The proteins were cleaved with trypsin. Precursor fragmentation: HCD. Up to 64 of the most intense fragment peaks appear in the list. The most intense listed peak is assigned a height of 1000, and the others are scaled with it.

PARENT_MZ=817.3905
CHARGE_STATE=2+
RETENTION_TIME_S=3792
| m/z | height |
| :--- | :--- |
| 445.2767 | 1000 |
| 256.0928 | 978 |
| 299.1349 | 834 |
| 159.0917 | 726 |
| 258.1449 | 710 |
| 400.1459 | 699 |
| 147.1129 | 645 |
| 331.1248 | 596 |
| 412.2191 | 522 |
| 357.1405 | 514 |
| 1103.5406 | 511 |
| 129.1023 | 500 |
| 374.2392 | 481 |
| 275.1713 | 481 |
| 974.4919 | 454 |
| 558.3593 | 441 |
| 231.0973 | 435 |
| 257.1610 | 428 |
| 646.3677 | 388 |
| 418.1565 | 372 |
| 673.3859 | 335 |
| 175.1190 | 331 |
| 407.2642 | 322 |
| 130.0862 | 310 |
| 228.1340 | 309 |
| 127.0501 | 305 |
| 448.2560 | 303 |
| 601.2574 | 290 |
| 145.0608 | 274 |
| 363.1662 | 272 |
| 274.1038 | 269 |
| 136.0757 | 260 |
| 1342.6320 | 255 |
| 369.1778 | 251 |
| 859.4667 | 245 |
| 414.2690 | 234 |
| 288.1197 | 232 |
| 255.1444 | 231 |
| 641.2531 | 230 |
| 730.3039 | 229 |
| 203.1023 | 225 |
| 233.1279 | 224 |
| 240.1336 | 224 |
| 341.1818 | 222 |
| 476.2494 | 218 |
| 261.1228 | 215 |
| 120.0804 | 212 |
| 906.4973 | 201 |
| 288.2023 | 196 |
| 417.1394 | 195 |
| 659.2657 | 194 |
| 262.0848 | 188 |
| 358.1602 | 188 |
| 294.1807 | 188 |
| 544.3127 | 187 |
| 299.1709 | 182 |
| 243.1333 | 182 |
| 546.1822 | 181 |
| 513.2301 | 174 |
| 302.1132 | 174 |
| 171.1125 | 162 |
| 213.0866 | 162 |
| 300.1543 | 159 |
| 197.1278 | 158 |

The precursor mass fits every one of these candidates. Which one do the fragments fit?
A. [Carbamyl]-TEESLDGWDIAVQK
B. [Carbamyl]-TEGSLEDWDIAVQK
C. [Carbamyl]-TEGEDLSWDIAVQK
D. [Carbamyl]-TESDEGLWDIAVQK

[Carbamyl]-TEGSLEDWDIAVQK (B).

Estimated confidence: 0.99
What each peak is:
mz,ion
445.2767,y(4)
256.0928,b(2)-H2O
159.0917,W immonium
258.1449,y(2)-NH3
400.1459,b(4)-H2O
147.1129,y(1)
331.1248,b(3)
1103.5406,y(9)
129.1023,y(1)-H2O
374.2392,y(3)
275.1713,y(2)
974.4919,y(8)
558.3593,y(5)
257.1610,y(2)-H2O
418.1565,b(4)
673.3859,y(6)
130.0862,y(1)-NH3
228.1340,int(VQ)
145.0608,b(1)
274.1038,b(2)
859.4667,y(7)
417.1394,int(DWD)
358.1602,int(LED)
299.1709,int(AVQ)
243.1333,int(LE)
546.1822,int(EDWD)
513.2301,b(5)-H2O
302.1132,int(DW)
171.1125,int(AV)
300.1543,int(DIA)